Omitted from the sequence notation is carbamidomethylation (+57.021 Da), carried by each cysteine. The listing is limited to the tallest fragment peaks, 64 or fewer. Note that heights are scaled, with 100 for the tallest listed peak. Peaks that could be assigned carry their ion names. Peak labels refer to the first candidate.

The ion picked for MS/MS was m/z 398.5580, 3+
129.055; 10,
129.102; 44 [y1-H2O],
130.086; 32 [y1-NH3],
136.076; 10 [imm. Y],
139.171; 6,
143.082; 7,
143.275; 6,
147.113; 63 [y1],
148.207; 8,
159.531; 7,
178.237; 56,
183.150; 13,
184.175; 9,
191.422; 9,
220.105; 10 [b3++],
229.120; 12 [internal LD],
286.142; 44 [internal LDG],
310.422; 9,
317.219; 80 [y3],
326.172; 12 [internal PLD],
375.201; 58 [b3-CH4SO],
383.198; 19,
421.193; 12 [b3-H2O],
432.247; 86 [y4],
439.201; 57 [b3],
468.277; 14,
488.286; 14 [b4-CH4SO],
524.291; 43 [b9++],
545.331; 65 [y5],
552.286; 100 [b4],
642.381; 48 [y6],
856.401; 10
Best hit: KYM[Oxidation]LPLDGLK
ID confidence: 99%
Modifications: oxidation on M3 | Error: -0.3 ppm | Intensity explained: 81% | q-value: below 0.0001

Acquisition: The study covers Spodoptera frugiperda and Trichoplusia ni. Recorded for this sample: strain: High Five; material: cells; extract: tryptic peptides, high pH reversed-phase prefractionated; method: MaxQuant Andromeda peak list, HCD FTMS. Proteins were proteolysed with trypsin. Where isotope peaks gave a fragment's charge, it was converted to its singly charged m/z.